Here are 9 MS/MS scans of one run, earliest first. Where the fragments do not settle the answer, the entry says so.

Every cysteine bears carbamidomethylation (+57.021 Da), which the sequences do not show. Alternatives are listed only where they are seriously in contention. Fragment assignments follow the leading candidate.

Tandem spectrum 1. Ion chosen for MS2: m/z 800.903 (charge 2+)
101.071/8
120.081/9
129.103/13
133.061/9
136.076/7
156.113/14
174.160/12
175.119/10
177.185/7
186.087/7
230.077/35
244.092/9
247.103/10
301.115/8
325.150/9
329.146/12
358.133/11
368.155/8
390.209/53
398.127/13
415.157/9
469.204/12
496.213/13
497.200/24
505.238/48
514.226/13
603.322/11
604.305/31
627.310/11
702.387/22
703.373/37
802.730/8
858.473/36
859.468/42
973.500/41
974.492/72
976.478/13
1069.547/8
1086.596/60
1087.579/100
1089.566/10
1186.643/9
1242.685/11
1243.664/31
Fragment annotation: y1 = 175.12; y4 = 390.21; y5 = 505.24; y6 = 604.31; y7 = 703.37; y9 = 859.47; y10 = 974.49; y11 = 1087.58; y12 = 1186.64; y13 = 1243.66; b3 = 230.08; b4 = 358.13; b5 = 415.16; b6 = 514.23; b7 = 627.31; b5-NH3 = 398.13; b6-H2O = 496.21; b6-NH3 = 497.20; internal-QG = 186.09; internal-DQ = 244.09; internal-GDQ = 301.12; imm(Q) = 101.07
Peptide call: GGDQGVIDGVVVN(deam)GSAR (0.99)
PTMs: deamidation on N13; Elemental formula: C65H109N21O26; Calculated mass: 1599.7853 Da

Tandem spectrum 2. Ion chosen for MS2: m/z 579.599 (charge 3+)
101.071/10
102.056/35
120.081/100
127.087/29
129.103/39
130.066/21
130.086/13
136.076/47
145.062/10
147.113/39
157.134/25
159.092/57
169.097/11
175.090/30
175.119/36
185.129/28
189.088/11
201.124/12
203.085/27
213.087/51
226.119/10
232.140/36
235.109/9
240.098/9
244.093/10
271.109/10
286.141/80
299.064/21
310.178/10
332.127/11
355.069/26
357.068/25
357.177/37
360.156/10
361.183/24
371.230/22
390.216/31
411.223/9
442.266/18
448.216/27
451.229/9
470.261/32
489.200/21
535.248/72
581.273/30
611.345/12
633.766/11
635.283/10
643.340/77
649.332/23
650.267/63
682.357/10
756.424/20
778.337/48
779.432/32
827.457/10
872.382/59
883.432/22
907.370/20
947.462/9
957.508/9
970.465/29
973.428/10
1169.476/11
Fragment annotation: y1 = 175.12; y2 = 232.14; y3 = 361.18; y4 = 448.22; y5 = 535.25; y6 = 650.27; y7 = 778.34; y8 = 907.37; y10 = 1169.48; y11^2 = 633.77; b3 = 286.14; b5 = 470.26; a5 = 442.27; internal-GDIA = 357.18; internal-PDF = 360.16; internal-PDFE = 489.20; imm(Q) = 101.07; imm(E) = 102.06; imm(F) = 120.08
Peptide call: LGDIAPDFEQDSSEGR isolated at M+1 (0.99)
PTMs: none; Elemental formula: C72H110N20O30; Calculated mass: 1734.7697 Da

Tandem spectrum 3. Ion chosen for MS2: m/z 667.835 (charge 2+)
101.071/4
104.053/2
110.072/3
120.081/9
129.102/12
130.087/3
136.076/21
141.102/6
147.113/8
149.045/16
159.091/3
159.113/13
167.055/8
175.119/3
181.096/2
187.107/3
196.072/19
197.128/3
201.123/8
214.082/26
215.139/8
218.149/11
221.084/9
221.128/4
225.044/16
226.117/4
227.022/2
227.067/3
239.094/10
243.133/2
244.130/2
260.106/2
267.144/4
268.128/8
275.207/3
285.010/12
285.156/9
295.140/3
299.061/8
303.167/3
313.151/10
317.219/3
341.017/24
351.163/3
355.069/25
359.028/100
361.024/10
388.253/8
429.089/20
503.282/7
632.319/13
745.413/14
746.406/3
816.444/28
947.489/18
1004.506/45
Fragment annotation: y1 = 147.11; y2 = 218.15; y3 = 317.22; y4 = 388.25; y5 = 503.28; y6 = 632.32; y7 = 745.41; y8 = 816.44; y9 = 947.49; y10 = 1004.51; y1-H2O = 129.10; y1-NH3 = 130.09; y2-NH3 = 201.12; b3-H2O = 214.08; b4-H2O = 313.15; internal-SVG-H2O = 226.12; internal-SVG = 244.13; internal-GMA = 260.11; imm(M) = 104.05
Peptide call: GSSVGMALEDAVAK (0.99)
PTMs: none; Elemental formula: C55H95N15O21S; Calculated mass: 1333.6548 Da; Termini: one end was not made by the enzyme

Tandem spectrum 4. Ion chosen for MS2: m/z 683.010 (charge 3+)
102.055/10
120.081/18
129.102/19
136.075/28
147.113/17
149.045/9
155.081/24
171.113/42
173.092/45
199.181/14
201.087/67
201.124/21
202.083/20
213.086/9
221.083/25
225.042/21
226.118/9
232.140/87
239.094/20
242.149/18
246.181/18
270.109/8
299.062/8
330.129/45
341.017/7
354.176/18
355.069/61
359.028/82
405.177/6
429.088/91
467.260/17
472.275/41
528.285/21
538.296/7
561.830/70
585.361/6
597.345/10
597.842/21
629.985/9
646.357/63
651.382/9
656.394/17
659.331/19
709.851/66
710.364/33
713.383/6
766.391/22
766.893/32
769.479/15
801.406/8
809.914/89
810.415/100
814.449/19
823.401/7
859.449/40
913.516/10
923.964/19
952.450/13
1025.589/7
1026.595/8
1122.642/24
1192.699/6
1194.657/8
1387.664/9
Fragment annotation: y2 = 232.14; y7 = 713.38; y10^2 = 528.29; y12^2 = 659.33; y13^2 = 709.85; y14^2 = 766.39; y15^2 = 809.91; y16^2 = 859.45; y17^2 = 923.96; b2 = 201.09; b3 = 330.13; b15^2 = 801.41; a2 = 173.09; imm(E) = 102.06; imm(F) = 120.08; y14^2 isotope = 766.89; y15^2 isotope = 810.42
Peptide call: AEEVSITFDEGRPVAVN(deam)GR (0.98)
PTMs: deamidation on N17; Elemental formula: C87H139N25O32; Calculated mass: 2046.0018 Da

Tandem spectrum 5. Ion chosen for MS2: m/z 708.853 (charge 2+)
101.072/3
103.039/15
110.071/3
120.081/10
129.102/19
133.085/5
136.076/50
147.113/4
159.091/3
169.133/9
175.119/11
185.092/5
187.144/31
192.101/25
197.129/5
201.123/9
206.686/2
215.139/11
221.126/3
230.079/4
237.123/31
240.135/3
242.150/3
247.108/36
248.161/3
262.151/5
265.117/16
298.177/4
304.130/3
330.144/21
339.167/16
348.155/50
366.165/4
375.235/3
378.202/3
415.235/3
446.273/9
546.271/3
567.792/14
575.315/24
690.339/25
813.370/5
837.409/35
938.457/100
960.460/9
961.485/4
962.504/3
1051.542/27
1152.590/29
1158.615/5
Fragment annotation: -
Peptide call: no confident match

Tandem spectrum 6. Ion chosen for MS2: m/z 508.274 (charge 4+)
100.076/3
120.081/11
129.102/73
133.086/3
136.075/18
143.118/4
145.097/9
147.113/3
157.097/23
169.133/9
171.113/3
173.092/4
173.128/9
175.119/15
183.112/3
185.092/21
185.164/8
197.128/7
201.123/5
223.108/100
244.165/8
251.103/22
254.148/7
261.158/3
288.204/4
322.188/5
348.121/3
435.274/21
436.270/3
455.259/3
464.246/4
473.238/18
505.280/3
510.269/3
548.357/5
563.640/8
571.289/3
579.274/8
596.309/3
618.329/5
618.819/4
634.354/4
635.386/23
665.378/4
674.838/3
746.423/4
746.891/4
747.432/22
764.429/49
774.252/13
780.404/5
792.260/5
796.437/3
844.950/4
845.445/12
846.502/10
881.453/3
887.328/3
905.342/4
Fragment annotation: y1 = 175.12; y2 = 322.19; y3 = 435.27; y5 = 665.38; y6 = 780.40; y7 = 881.45; y8^2 = 505.28; y10^2 = 618.33; y12^2 = 746.89; y13^2 = 796.44; y14^2 = 844.95; y14^3 = 563.64; b2 = 157.10; b3 = 254.15; b16-H2O^2 = 845.45; a2 = 129.10; internal-TDM = 348.12; imm(F) = 120.08
Peptide call: GVPSPVKEPEKTDMVIFR isolated at M+1 (0.99)
PTMs: none; Elemental formula: C91H149N23O27S; Calculated mass: 2028.0714 Da

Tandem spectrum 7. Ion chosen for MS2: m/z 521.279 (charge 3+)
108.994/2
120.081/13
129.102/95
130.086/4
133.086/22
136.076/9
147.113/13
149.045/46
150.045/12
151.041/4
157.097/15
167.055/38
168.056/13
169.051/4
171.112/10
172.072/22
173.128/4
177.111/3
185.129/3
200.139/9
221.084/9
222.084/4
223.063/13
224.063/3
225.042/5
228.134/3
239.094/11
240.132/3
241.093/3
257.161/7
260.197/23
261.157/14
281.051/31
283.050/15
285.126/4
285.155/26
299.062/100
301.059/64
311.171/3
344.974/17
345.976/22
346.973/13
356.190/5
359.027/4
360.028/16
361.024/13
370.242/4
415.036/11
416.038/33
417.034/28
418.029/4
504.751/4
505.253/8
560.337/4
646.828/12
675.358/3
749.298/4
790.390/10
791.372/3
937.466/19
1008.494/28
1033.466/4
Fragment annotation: y1 = 147.11; y2 = 260.20; y5 = 560.34; y6 = 675.36; y7 = 790.39; y8 = 937.47; y9 = 1008.49; y9^2 = 504.75; y12^2 = 646.83; b2 = 157.10; y1-NH3 = 130.09; a2 = 129.10; internal-IGN = 285.16; internal-GNIA = 356.19; imm(F) = 120.08
Peptide call: GVIGNIAFDDKGDLK (0.99)
PTMs: none; Elemental formula: C69H112N18O23; Calculated mass: 1560.8148 Da; Termini: one end was not made by the enzyme

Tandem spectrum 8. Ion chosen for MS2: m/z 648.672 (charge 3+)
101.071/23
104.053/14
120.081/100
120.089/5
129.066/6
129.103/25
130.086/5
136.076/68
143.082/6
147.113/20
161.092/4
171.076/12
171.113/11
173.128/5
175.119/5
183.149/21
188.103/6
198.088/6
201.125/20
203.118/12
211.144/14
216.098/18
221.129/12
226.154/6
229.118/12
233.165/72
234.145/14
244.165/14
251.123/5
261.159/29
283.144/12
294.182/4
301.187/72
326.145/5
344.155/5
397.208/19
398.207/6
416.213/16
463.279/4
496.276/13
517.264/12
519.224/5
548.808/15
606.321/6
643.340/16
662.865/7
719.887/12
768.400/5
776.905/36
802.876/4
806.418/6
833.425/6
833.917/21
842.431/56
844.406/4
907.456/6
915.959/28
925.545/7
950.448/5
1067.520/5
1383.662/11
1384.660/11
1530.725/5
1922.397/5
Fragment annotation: y1 = 147.11; y2 = 244.17; y3 = 301.19; y4 = 416.21; y5 = 517.26; y10^2 = 548.81; y11^2 = 606.32; y12^2 = 662.87; y13^2 = 719.89; y14^2 = 776.91; y15^2 = 842.43; y16^2 = 915.96; b2 = 261.16; y1-H2O = 129.10; y1-NH3 = 130.09; y2-H2O = 226.15; y14-NH3^2 = 768.40; y15-H2O^2 = 833.43; y15-NH3^2 = 833.92; y16-NH3^2 = 907.46; a2 = 233.17; internal-LD-CO = 201.13; internal-LD = 229.12; imm(M) = 104.05; imm(F) = 120.08
Peptide call: IFMNNLDRPVNITN(deam)GPK (0.99)
PTMs: deamidation on N14; Elemental formula: C85H138N24O26S; Calculated mass: 1942.9935 Da

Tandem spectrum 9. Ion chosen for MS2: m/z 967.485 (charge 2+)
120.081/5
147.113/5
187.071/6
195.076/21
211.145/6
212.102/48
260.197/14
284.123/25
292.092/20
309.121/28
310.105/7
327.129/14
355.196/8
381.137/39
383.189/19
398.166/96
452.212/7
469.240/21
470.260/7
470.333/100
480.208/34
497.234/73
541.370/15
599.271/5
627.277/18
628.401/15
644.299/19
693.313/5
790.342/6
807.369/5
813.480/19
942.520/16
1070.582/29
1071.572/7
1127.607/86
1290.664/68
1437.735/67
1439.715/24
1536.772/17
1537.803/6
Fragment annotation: -
Peptide call: no peptide assigned

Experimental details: Protease used: trypsin. The fragmentation method was HCD, and the measurements were made on Q Exactive HF.